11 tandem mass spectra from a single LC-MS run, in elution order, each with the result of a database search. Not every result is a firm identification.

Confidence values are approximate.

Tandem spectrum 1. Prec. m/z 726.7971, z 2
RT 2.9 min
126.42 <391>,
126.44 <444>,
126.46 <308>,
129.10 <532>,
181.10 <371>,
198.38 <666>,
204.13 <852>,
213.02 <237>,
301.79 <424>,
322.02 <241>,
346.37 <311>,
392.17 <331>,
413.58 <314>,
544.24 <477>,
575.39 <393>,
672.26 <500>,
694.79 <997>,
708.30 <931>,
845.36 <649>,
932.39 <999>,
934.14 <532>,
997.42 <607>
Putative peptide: M(+15.99)PFESHGNGM(+15.99)EGK, probability 90%
Modifications: oxidation on M1 and oxidation on M10 | Organism: Sordaria macrospora | Residues whose order the peaks leave open: M1-F3, G7-E11, G12-K13
Peaks accounted for: 204.13 y2 | 708.30 y7 | 845.36 y8 | 932.39 y9 | 392.17 b3 | 129.10 y1-H2O | 181.10 b2-CH4SO | 544.24 b5-CH4SO | 694.79 p-CH4SO^2+

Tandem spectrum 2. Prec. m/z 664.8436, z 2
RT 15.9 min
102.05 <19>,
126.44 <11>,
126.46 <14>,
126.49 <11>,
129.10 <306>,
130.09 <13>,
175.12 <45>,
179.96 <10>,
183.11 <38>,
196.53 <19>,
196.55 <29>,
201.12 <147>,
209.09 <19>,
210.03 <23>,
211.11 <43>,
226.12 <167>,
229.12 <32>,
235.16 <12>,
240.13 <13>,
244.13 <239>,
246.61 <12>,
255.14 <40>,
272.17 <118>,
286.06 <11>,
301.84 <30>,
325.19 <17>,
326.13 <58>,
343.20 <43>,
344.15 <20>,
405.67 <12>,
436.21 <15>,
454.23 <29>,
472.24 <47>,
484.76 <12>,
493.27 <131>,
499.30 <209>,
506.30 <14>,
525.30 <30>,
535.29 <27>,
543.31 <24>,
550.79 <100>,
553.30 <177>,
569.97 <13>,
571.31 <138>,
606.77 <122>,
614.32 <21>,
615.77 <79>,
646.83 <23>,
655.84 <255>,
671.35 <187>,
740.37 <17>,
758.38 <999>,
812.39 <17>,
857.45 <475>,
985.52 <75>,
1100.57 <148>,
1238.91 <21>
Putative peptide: EVDKVSGDNIPR, probability 99%
Modifications: none | Organism: Sordaria macrospora | Residues whose order the peaks leave open: E1-V2, N9-I10
Peaks accounted for: 175.12 y1 | 272.17 y2 | 499.30 y4 | 614.32 y5 | 671.35 y6 | 758.38 y7 | 857.45 y8 | 493.27 y9^2+ | 1100.57 y10 | 550.79 y10^2+ | 229.12 b2 | 344.15 b3 | 472.24 b4 | 571.31 b5 | 255.14 y2-NH3 | 740.37 y7-H2O | 484.76 y9-NH3^2+ | 211.11 b2-H2O | 326.13 b3-H2O | 454.23 b4-H2O | 553.30 b5-H2O | 102.05 a1 | 201.12 a2 | 543.31 a5 | 655.84 p-H2O^2+ | 244.13 internal-DK | 325.19 internal-NIP | 343.20 internal-VDK

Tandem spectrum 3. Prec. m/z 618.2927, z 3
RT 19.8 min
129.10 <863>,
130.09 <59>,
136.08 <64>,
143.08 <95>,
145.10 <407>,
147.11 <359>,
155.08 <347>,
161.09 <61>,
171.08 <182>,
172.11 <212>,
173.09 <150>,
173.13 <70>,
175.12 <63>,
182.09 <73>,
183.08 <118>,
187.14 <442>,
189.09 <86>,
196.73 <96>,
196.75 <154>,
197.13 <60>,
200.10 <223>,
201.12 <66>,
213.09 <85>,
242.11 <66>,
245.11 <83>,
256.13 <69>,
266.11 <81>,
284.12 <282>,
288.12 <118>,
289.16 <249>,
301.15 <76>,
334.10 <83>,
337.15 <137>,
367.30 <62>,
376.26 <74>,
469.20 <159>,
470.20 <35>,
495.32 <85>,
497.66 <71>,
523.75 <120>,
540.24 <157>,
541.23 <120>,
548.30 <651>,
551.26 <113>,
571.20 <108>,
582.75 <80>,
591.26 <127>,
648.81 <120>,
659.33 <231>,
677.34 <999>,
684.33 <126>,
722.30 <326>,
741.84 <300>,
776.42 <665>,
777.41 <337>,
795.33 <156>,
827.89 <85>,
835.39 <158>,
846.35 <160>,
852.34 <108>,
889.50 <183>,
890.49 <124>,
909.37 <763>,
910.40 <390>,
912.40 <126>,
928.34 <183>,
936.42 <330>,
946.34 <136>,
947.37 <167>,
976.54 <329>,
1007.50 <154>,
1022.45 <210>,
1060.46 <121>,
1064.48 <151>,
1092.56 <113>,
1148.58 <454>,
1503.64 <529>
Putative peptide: QATADAM(+15.99)GDSLVEGDKTK, probability 99%
Modifications: oxidation on M7 | Organism: Sordaria macrospora | Residues whose order the peaks leave open: Q1-A2, A4-M7, G8-D9, G14-D15, K16-T17
Peaks accounted for: 147.11 y1 | 376.26 y3 | 548.30 y5 | 677.34 y6 | 776.42 y7 | 889.50 y8 | 976.54 y9 | 1148.58 y11 | 200.10 b2 | 301.15 b3 | 130.09 y1-NH3 | 659.33 y6-H2O | 182.09 b2-H2O | 183.08 b2-NH3 | 284.12 b3-NH3 | 469.20 b5-H2O | 540.24 b6-H2O | 946.34 b10-H2O | 172.11 a2 | 288.12 internal-TAD

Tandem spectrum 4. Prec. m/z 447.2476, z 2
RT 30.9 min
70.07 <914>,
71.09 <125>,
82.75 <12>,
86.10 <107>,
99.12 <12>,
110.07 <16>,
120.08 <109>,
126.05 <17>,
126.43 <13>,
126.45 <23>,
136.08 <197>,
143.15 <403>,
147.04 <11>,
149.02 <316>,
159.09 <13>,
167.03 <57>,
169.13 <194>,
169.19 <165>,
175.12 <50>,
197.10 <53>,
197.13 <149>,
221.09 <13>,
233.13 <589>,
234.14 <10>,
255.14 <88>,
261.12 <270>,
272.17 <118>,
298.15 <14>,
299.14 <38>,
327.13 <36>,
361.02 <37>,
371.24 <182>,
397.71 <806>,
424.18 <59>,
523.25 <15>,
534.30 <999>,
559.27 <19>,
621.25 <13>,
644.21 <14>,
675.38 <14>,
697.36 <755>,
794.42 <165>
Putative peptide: VPYYVPR, probability 99%
Modifications: none | Organism: Sordaria macrospora | Residues whose order the peaks leave open: none
Peaks accounted for: 175.12 y1 | 272.17 y2 | 371.24 y3 | 534.30 y4 | 697.36 y5 | 794.42 y6 | 397.71 y6^2+ | 197.13 b2 | 523.25 b4 | 255.14 y2-NH3 | 169.13 a2 | 233.13 internal-PY-CO | 261.12 internal-PY | 299.14 internal-YY-CO | 327.13 internal-YY | 424.18 internal-PYY | 70.07 imm. P | 136.08 imm. Y

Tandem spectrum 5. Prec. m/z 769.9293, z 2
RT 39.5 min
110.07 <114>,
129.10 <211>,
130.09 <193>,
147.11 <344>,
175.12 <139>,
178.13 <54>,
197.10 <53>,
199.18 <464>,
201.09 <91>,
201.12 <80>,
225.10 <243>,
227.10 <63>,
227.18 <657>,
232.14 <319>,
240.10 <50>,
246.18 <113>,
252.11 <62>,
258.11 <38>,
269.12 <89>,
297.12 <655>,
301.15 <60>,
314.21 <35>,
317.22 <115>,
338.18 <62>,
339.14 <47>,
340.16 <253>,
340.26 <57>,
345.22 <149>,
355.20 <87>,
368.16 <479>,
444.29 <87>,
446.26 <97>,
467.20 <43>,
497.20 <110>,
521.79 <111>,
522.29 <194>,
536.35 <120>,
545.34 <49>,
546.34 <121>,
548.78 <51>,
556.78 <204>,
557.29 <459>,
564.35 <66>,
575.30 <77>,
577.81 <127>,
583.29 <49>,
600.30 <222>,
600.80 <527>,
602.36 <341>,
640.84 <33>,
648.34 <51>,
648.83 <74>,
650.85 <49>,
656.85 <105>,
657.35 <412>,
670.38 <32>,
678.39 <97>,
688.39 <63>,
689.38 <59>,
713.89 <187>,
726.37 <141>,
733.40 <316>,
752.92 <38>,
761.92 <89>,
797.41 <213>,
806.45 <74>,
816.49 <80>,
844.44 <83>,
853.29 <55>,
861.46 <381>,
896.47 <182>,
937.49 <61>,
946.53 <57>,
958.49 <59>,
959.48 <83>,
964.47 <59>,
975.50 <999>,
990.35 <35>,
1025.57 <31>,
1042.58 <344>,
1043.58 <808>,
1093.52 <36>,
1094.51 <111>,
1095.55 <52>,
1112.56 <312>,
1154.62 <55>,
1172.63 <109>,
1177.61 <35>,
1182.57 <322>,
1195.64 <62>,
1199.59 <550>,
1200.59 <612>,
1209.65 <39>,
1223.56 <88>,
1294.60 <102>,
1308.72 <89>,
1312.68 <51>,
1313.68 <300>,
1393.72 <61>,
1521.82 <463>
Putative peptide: LLISHNQMGTVIGR, probability 99%
Modifications: none | Organism: Sordaria macrospora | Residues whose order the peaks leave open: none
Peaks accounted for: 175.12 y1 | 232.14 y2 | 345.22 y3 | 444.29 y4 | 545.34 y5 | 602.36 y6 | 733.40 y7 | 861.46 y8 | 975.50 y9 | 1112.56 y10 | 556.78 y10^2+ | 1199.59 y11 | 600.30 y11^2+ | 1312.68 y12 | 656.85 y12^2+ | 227.18 b2 | 340.26 b3 | 564.35 b5 | 678.39 b6 | 806.45 b7 | 937.49 b8 | 1095.55 b10 | 844.44 y8-NH3 | 958.49 y9-NH3 | 1182.57 y11-NH3 | 648.34 y12-NH3^2+ | 546.34 b5-H2O | 1177.61 b11-NH3 | 199.18 a2 | 536.35 a5 | 314.21 internal-LIS | 338.18 internal-ISH | 339.14 internal-SHN | 467.20 internal-SHNQ | 1200.59 y11 isotope

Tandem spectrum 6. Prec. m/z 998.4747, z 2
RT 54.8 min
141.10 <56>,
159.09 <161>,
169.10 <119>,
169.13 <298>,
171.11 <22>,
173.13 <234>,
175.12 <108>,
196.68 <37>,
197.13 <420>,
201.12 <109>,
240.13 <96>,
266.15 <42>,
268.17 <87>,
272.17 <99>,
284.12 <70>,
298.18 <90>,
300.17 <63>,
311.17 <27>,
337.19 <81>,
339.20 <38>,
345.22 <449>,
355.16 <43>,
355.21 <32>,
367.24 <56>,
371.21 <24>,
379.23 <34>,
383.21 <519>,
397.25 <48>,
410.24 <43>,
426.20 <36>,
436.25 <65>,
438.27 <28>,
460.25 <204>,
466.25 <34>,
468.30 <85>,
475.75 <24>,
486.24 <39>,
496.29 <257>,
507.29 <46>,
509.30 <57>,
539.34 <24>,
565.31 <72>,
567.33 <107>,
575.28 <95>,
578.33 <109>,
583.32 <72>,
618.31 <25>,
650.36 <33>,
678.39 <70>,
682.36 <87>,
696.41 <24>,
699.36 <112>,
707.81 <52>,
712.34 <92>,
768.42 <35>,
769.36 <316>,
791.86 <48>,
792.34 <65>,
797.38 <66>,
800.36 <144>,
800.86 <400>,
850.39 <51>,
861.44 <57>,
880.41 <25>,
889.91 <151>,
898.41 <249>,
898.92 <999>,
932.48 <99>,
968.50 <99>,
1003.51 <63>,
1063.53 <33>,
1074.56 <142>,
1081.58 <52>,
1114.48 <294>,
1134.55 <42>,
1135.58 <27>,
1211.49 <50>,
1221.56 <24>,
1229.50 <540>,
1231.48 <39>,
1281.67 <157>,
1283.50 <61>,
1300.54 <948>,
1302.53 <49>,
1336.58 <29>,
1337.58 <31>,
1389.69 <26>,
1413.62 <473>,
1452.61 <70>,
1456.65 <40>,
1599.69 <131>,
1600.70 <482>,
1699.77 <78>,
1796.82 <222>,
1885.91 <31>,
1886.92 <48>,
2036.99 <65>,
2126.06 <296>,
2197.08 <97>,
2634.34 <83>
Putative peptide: TVPVWLADDTEGHDDGIR, probability 99%
Modifications: none | Organism: Sordaria macrospora | Residues whose order the peaks leave open: T1-V2, D9-T10, G16-I17
Peaks accounted for: 175.12 y1 | 345.22 y3 | 460.25 y4 | 575.28 y5 | 712.34 y6 | 769.36 y7 | 898.41 y8 | 1114.48 y10 | 1229.50 y11 | 1300.54 y12 | 1413.62 y13 | 1599.69 y14 | 800.36 y14^2+ | 201.12 b2 | 298.18 b3 | 397.25 b4 | 583.32 b5 | 696.41 b6 | 1211.49 y11-H2O | 1283.50 y12-NH3 | 889.91 y16-NH3^2+ | 379.23 b4-H2O | 565.31 b5-H2O | 678.39 b6-H2O | 173.13 a2 | 169.13 internal-VP-CO | 171.11 internal-GI | 197.13 internal-VP | 272.17 internal-WL-CO | 300.17 internal-WL | 371.21 internal-WLA | 383.21 internal-PVW | 486.24 internal-WLAD | 496.29 internal-PVWL | 567.33 internal-PVWLA | 682.36 internal-PVWLAD | 159.09 imm. W

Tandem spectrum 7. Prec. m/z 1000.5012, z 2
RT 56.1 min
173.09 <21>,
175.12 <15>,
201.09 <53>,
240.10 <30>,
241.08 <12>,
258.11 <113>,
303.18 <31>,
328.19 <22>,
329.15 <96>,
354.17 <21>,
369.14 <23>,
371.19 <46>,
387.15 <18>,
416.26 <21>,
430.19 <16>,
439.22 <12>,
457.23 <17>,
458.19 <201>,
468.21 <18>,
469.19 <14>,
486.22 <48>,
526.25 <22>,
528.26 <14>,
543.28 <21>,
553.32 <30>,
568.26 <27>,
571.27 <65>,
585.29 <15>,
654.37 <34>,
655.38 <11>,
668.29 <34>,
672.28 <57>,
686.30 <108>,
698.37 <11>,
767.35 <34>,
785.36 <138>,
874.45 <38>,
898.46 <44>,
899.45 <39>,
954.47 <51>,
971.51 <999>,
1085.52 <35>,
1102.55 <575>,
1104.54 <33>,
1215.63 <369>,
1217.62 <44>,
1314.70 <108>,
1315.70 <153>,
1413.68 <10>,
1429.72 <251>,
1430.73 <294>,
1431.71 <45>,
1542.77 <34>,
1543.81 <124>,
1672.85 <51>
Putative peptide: AEQEIDVIMPGYTHLQR, probability 99%
Modifications: none | Organism: Sordaria macrospora | Residues whose order the peaks leave open: A1-E2, G11-Y12
Peaks accounted for: 175.12 y1 | 303.18 y2 | 416.26 y3 | 553.32 y4 | 654.37 y5 | 874.45 y7 | 971.51 y8 | 1102.55 y9 | 1215.63 y10 | 1314.70 y11 | 1429.72 y12 | 201.09 b2 | 329.15 b3 | 458.19 b4 | 571.27 b5 | 686.30 b6 | 785.36 b7 | 898.46 b8 | 1085.52 y9-NH3 | 668.29 b6-H2O | 173.09 a2 | 430.19 a4 | 543.28 a5 | 240.10 internal-EQ-H2O | 258.11 internal-EQ | 328.19 internal-IDV | 369.14 internal-EQE-H2O | 371.19 internal-QEI | 387.15 internal-EQE | 457.23 internal-EIDV | 486.22 internal-QEID | 1315.70 y11 isotope | 1430.73 y12 isotope

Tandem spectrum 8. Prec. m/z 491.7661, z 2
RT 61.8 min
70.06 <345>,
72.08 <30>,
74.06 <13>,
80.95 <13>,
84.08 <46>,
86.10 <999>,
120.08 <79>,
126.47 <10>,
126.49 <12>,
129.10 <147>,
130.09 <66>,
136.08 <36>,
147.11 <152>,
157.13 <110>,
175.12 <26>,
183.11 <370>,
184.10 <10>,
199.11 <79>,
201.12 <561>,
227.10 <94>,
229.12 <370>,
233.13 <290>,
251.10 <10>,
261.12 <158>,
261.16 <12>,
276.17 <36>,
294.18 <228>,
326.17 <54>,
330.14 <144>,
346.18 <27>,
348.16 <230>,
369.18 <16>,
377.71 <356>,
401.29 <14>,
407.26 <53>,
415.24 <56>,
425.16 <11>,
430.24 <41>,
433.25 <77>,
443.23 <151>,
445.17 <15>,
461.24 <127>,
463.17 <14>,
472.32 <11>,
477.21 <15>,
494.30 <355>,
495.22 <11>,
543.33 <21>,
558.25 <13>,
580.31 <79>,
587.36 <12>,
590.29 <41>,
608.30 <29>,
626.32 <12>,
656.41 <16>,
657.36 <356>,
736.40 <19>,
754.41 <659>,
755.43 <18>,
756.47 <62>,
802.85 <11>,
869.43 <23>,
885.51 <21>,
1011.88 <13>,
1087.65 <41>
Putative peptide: LDPYSIFK, probability 99%
Modifications: none | Organism: Sordaria macrospora | Residues whose order the peaks leave open: none
Peaks accounted for: 147.11 y1 | 294.18 y2 | 407.26 y3 | 494.30 y4 | 657.36 y5 | 754.41 y6 | 377.71 y6^2+ | 869.43 y7 | 229.12 b2 | 326.17 b3 | 129.10 y1-H2O | 130.09 y1-NH3 | 276.17 y2-H2O | 736.40 y6-H2O | 558.25 b5-H2O | 201.12 a2 | 233.13 internal-PY-CO | 251.10 internal-YS | 261.12 internal-PY | 261.16 internal-IF | 330.14 internal-PYS-H2O | 348.16 internal-PYS | 461.24 internal-PYSI | 84.08 imm. K-NH3 | 86.10 imm. L/I | 120.08 imm. F | 136.08 imm. Y

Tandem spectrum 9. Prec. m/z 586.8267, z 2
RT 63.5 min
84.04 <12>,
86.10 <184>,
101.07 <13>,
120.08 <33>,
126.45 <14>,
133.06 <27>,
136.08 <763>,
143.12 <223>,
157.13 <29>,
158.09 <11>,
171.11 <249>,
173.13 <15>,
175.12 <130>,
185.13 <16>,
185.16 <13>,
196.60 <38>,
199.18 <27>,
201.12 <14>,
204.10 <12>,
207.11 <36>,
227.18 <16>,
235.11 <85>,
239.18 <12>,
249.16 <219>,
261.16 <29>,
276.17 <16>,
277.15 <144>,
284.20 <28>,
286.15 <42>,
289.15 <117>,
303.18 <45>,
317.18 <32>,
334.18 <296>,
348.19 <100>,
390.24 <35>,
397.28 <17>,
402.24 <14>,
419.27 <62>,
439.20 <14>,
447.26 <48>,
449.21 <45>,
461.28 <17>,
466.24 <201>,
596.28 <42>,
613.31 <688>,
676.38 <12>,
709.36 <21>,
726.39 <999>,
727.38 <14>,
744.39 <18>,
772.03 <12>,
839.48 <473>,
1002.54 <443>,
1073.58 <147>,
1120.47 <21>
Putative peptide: VAYLLFYQR, probability 99%
Modifications: none | Organism: Sordaria macrospora | Residues whose order the peaks leave open: none
Peaks accounted for: 175.12 y1 | 303.18 y2 | 466.24 y3 | 613.31 y4 | 726.39 y5 | 839.48 y6 | 1002.54 y7 | 1073.58 y8 | 171.11 b2 | 334.18 b3 | 447.26 b4 | 158.09 y1-NH3 | 286.15 y2-NH3 | 449.21 y3-NH3 | 596.28 y4-NH3 | 709.36 y5-NH3 | 143.12 a2 | 419.27 a4 | 199.18 internal-LL-CO | 207.11 internal-AY-CO | 227.18 internal-LL | 235.11 internal-AY | 249.16 internal-YL-CO | 261.16 internal-LF | 277.15 internal-YL | 348.19 internal-AYL | 390.24 internal-YLL | 439.20 internal-FYQ | 84.04 imm. Q-NH3 | 86.10 imm. L/I | 101.07 imm. Q | 120.08 imm. F | 136.08 imm. Y

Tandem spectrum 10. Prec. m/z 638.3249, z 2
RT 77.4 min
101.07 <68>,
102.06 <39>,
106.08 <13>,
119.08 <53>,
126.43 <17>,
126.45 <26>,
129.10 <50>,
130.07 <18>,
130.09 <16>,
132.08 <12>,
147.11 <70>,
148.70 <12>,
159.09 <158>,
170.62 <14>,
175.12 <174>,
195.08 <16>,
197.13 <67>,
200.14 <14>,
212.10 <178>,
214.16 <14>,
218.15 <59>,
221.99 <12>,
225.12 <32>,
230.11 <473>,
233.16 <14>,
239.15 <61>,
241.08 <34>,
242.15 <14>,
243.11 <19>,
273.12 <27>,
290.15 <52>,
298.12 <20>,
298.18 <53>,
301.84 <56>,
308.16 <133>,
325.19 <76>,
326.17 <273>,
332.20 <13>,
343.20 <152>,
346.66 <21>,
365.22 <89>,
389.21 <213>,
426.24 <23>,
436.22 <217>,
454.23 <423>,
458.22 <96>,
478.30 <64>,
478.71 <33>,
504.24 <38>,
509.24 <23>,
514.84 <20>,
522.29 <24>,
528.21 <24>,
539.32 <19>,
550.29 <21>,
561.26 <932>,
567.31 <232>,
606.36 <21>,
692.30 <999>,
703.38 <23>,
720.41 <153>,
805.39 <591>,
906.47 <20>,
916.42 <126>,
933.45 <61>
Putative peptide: QITQLMGDVDR, probability 99%
Modifications: none | Organism: Sordaria macrospora | Residues whose order the peaks leave open: Q1-I2
Peaks accounted for: 175.12 y1 | 290.15 y2 | 389.21 y3 | 504.24 y4 | 561.26 y5 | 692.30 y6 | 346.66 y6^2+ | 805.39 y7 | 933.45 y8 | 242.15 b2 | 343.20 b3 | 273.12 y2-NH3 | 916.42 y8-NH3 | 458.22 y8-H2O^2+ | 509.24 y9-NH3^2+ | 225.12 b2-NH3 | 325.19 b3-H2O | 326.17 b3-NH3 | 454.23 b4-NH3 | 567.31 b5-NH3 | 101.07 a1 | 214.16 a2 | 212.10 internal-TQ-H2O | 230.11 internal-TQ

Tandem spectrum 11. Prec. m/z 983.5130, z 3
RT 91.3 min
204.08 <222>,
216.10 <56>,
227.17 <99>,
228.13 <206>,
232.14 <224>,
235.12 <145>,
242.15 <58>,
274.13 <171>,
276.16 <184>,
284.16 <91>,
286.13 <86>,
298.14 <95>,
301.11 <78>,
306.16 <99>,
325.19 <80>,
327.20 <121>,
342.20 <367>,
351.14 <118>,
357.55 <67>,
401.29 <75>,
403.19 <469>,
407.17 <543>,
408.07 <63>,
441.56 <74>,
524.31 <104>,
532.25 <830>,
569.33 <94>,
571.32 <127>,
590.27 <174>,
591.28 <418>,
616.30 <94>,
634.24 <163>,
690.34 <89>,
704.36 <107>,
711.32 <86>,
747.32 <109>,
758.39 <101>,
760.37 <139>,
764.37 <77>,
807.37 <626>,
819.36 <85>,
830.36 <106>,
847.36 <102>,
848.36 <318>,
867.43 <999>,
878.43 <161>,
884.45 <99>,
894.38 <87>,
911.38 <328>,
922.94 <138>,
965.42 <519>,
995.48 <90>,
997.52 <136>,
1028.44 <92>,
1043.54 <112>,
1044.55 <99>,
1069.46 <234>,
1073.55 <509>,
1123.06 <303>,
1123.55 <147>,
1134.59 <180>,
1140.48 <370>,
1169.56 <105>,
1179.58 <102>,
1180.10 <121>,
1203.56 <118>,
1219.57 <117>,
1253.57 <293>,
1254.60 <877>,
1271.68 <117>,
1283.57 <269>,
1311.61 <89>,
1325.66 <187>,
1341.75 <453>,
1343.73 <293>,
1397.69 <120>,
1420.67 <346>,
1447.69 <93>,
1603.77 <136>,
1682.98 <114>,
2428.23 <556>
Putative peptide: GYWIAIVSTIAETSANHHLELAPGIER, probability 60%; else another sequence or form, probability 40%
Peaks accounted for: 571.32 y5 | 1271.68 y11 | 922.94 y17^2+ | 1073.55 y20^2+ | 1123.06 y21^2+ | 407.17 b3 | 591.28 b5 | 704.36 b6 | 878.43 y16-H2O^2+

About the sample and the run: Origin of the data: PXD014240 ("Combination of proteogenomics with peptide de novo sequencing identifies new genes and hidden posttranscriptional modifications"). organism=Sordaria macrospora. Experimental condition: strain: R19027 (wild type); genotype: wild type; genome: PRJNA391581; material: mycelium; time: 7 days; medium: BMM liquid medium; method: trypsin digestion, pH 8. Enzymatic digestion was performed using trypsin.